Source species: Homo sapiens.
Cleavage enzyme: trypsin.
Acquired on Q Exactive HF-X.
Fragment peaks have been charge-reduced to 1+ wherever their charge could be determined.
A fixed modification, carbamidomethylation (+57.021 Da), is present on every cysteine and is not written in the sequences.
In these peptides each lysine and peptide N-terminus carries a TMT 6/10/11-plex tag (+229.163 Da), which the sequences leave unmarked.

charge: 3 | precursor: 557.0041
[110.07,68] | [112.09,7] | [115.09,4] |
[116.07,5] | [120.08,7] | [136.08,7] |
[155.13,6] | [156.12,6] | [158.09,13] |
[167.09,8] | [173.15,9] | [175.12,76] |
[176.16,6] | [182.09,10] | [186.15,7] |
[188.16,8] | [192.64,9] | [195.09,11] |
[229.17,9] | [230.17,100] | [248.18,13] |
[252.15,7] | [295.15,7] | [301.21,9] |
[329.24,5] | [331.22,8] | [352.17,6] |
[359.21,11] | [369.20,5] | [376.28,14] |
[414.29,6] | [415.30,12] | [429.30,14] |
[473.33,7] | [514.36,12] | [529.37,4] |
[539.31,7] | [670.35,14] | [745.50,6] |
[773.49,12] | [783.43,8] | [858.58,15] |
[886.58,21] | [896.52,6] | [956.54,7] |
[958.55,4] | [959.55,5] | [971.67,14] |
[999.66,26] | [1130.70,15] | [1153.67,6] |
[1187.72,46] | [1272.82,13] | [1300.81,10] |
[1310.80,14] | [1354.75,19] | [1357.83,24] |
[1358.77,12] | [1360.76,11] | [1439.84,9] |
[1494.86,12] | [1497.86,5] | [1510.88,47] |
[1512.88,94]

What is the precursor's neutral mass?
1667.990 Da, obtained as 3 × (m/z − 1.00728).

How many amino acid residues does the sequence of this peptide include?
Residue count: 11.

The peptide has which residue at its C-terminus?
Arginine (R)

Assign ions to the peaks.
y1	175.12
y3	369.20
y5	539.31
y6	670.35
y7	783.43
y8	896.52
y10	1310.80
b1	359.21
b3	773.49
b4	886.58
b5	999.66
b6	1130.70
b7	1187.72
b8	1300.81
b9	1357.83
y1-NH3	158.09
y2-NH3	295.15
y3-NH3	352.17
a1	331.22
a3	745.50
a4	858.58
a5	971.67
a8	1272.82
GH-CO internal	167.09
GH internal	195.09
immonium H	110.07
immonium R-NH3	112.09
tag ion	230.17

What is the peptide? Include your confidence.
1. EGKLIMGIGHR: confident, 99%

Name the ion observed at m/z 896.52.
The ion y8 accounts for m/z 896.52: the last 8 residues (LIMGIGHR), charge 1+.

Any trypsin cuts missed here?
Yes; the enzyme missed 1, after K3.

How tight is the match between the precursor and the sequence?
That is an error of -0.4 ppm, since the calculated m/z is 557.0043.